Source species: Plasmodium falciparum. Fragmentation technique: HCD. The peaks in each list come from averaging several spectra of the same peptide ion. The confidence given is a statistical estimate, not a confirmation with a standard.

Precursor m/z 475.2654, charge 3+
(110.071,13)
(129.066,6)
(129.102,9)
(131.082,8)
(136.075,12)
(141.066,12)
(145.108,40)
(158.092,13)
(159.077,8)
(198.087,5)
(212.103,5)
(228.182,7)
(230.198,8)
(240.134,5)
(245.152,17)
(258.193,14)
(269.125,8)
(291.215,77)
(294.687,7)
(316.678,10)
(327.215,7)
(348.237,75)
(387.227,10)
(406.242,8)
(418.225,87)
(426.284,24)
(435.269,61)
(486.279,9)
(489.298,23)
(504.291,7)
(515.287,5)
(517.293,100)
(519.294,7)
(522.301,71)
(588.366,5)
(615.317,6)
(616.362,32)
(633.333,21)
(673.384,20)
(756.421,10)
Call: (+144.10)-IC(+57.02)VVGTQSSGK(+144.10) (confidence 0.99)
PTMs: an iTRAQ 4-plex tag on the N-terminus, carbamidomethylation on C2 and an iTRAQ 4-plex tag on K11; Share of listed intensity explained: 79%; Cleavages seen: 9 of 10
Fragment ions:
(110.071,13) ?
(129.066,6) ?
(129.102,9) ?
(131.082,8) GT-CO internal
(136.075,12) ?
(141.066,12) GT-H2O internal
(145.108,40) intact tag
(158.092,13) ?
(159.077,8) GT internal
(198.087,5) ?
(212.103,5) ?
(228.182,7) ?
(230.198,8) a1
(240.134,5) ?
(245.152,17) ?
(258.193,14) b1
(269.125,8) ?
(291.215,77) y1
(294.687,7) ?
(316.678,10) y5-H2O²⁺
(327.215,7) ?
(348.237,75) y2
(387.227,10) ?
(406.242,8) ?
(418.225,87) b2
(426.284,24) ?
(435.269,61) y3
(486.279,9) ?
(489.298,23) a3
(504.291,7) y4-H2O
(515.287,5) ?
(517.293,100) b3
(519.294,7) ?
(522.301,71) y4
(588.366,5) a4
(615.317,6) ?
(616.362,32) b4
(633.333,21) y5-NH3
(673.384,20) b5
(756.421,10) b6-H2O